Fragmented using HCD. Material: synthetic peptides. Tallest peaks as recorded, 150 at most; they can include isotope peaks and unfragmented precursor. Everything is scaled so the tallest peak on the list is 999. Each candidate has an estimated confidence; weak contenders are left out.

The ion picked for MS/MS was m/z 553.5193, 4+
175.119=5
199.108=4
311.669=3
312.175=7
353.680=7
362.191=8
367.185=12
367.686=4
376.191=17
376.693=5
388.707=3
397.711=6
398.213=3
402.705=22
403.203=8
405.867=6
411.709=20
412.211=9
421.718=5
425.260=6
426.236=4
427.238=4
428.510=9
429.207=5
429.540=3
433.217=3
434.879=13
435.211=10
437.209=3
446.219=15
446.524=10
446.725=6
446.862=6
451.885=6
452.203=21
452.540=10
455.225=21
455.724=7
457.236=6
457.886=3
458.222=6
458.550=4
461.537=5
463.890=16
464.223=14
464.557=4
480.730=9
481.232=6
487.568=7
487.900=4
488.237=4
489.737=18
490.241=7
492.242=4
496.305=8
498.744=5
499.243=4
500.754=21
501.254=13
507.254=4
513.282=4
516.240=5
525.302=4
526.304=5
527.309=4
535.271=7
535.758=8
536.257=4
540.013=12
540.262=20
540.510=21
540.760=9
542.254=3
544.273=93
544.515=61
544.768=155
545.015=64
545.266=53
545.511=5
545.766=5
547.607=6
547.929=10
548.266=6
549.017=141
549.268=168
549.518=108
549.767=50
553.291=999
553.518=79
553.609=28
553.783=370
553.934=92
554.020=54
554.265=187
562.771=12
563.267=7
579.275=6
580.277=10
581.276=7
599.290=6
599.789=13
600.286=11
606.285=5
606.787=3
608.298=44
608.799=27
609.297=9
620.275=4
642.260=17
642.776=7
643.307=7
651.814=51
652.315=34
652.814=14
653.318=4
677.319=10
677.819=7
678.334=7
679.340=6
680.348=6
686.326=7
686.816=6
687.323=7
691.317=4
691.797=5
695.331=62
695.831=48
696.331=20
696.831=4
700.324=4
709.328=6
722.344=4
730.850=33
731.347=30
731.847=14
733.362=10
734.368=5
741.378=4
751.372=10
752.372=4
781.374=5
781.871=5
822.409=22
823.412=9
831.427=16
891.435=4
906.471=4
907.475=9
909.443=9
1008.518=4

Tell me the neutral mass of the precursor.
Neutral mass: 2210.048 Da; formula: (m/z − 1.00728) × 4.

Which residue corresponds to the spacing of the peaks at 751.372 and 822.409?
Subtraction gives 71.037, which matches the residue mass of alanine (A) (71.037).

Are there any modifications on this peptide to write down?
The answer is no.

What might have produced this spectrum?
LGTHGSPTASSQSSATNMAIHR - almost certain

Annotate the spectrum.
549.268 = p-NH3^4; 549.017 = p-H2O^4; 549.518 = p-NH3^4 iso1; 544.273 = y10^2; 553.518 = p^4; 695.331 = y13^2; 651.814 = y12^2; 549.767 = p-NH3^4 iso2; 695.831 = y13^2 iso1; 608.298 = y11^2; 652.315 = y12^2 iso1; 730.850 = y14^2; 731.347 = y14^2 iso1; 608.799 = y11^2 iso1; 402.705 = b9-H2O^2; 822.409 = b9; 455.225 = b10^2; 500.754 = y9^2; 696.331 = y13^2 iso2; 411.709 = b9^2; 489.737 = b11-H2O^2; 376.191 = b8^2; 463.890 = y13^3; 446.219 = b10-H2O^2; 731.847 = y14^2 iso2; 464.223 = y13^3 iso1; 652.814 = y12^2 iso2; 599.789 = y11-NH3^2; 434.879 = y12^3; 501.254 = y9^2 iso1; 562.771 = b12^2; 367.185 = b8-H2O^2; 600.286 = y11-NH3^2 iso1; 435.211 = y12^3 iso1; 751.372 = b8; 733.362 = b8-H2O; 609.297 = y11^2 iso2; 823.412 = b9 iso1; 412.211 = b9^2 iso1; 909.443 = b10; 403.203 = b9-H2O^2 iso1; 535.758 = y10-NH3^2; 490.241 = b11-H2O^2 iso1; 686.326 = y13-H2O^2; 563.267 = b12^2 iso1; 687.323 = y13-NH3^2 iso1; 643.307 = y12-NH3^2; 312.175 = y2; 487.568 = y14^3; 455.724 = b10^2 iso1; 446.725 = b10-H2O^2 iso1; 686.816 = y13-NH3^2; 457.236 = y8^2; 405.867 = y11^3; 599.290 = y11-H2O^2; 425.260 = y3; 606.285 = b13^2; 781.374 = y15^2; 175.119 = y1; 781.871 = y15^2 iso1; 734.368 = b8-H2O iso1; 421.718 = y7^2; 376.693 = b8^2 iso1; 498.744 = b11^2; 696.831 = y13^2 iso3; 199.108 = internal-PT; 536.257 = y10-NH3^2 iso1; 752.372 = b8 iso1; 367.686 = b8-H2O^2 iso1; 499.243 = b11^2 iso1; 464.557 = y13^3 iso2; 741.378 = y6; 891.435 = b10-H2O; 487.900 = y14^3 iso1; 653.318 = y12^2 iso3; 492.242 = y9-NH3^2; 488.237 = y14^3 iso2; 606.787 = b13^2 iso1

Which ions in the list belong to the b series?
b8, b9, b10, b11, b12 and b13.

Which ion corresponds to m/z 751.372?
That peak, m/z 751.372, is b8: the first 8 residues (LGTHGSPT), charge 1+.